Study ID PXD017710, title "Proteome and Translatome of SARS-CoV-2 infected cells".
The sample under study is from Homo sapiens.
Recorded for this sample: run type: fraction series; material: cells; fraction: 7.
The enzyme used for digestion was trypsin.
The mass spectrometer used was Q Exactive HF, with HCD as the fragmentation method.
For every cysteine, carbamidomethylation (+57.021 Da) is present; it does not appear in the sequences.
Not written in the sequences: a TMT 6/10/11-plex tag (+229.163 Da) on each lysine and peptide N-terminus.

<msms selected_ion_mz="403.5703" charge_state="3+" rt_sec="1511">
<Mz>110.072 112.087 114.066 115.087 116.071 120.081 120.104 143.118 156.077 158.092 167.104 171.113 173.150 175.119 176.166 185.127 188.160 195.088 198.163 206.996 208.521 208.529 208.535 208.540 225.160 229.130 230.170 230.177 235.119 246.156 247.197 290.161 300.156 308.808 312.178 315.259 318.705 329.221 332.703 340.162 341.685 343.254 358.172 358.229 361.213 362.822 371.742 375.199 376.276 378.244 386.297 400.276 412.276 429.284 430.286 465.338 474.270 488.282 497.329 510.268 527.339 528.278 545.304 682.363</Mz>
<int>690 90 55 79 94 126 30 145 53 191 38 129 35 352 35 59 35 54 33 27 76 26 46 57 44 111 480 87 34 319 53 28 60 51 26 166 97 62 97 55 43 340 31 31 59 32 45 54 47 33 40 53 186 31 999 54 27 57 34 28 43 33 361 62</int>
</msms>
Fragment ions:
| m/z | ion |
|---|---|
| 110.072 | immonium H |
| 112.087 | immonium R-NH3 |
| 143.118 | GL-CO internal |
| 158.092 | y(1)-NH3 |
| 171.113 | GL internal |
| 175.119 | y(1) |
| 195.088 | HG internal |
| 229.130 | y(2)-NH3 |
| 230.170 | intact tag |
| 235.119 | PH internal |
| 246.156 | y(2) |
| 300.156 | GLE internal |
| 315.259 | a(1) |
| 332.703 | b(4)^2 |
| 341.685 | y(6)^2 |
| 343.254 | b(1) |
| 358.172 | y(3)-NH3 |
| 361.213 | b(5)^2 |
| 375.199 | y(3) |
| 412.276 | b(2)-H2O |
| 430.286 | b(2) |
| 488.282 | y(4) |
| 527.339 | b(3) |
| 528.278 | y(5)-NH3 |
| 545.304 | y(5) |
| 682.363 | y(6) |
Best candidate: ISPHGLEAR (confidence 99%)
Modified residues: only the fixed ones
Calculated monoisotopic mass: 1207.6876 Da
Share of listed intensity explained: 74%
Cleavages seen: 8 of 8
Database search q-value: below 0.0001
Protein match: RING finger and SPRY domain-containing protein 1 (RSPRY1, Q96DX4)
Order taken from the database: none